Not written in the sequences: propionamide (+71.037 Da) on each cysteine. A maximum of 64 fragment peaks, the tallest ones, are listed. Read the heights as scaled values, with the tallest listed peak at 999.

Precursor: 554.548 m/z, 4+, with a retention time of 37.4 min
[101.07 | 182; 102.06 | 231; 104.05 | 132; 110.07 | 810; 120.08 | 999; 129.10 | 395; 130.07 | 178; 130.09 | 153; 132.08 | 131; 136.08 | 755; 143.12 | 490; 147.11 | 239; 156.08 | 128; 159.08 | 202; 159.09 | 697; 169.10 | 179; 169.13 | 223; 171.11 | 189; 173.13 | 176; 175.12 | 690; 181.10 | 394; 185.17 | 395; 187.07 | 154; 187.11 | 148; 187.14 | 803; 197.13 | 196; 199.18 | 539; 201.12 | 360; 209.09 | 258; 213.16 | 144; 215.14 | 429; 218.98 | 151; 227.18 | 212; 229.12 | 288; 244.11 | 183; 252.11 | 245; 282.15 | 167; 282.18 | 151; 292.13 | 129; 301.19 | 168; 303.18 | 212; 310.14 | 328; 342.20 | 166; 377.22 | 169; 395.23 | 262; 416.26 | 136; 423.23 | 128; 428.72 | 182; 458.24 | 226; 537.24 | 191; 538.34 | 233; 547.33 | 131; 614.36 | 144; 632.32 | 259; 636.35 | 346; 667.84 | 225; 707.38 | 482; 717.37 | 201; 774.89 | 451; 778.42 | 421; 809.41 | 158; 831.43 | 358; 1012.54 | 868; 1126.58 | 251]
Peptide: EPTLILDVAHNPHAAGYLAGR
Confidence: near certain
Mods: none
Calculated monoisotopic mass: 2214.1546 Da
Explained intensity: 41%
Identified fragments: 102.06 = a1; 110.07 = Imm-H; 136.08 = Imm-Y; 175.12 = y1; 209.09 = b2-H2O; 292.13 = int. AGY; 303.18 = y3; 310.14 = b3-H2O; 342.20 = int. ILD; 416.26 = y4; 423.23 = b4-H2O; 458.24 = y9 2+; 632.32 = y12 2+; 636.35 = y6; 667.84 = y13 2+; 707.38 = y7; 717.37 = y14 2+; 774.89 = y15 2+; 778.42 = y8; 831.43 = y16 2+; 1012.54 = y10; 1126.58 = y11

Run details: Cleaved with trypsin. For these measurements the instrument was Q Exactive.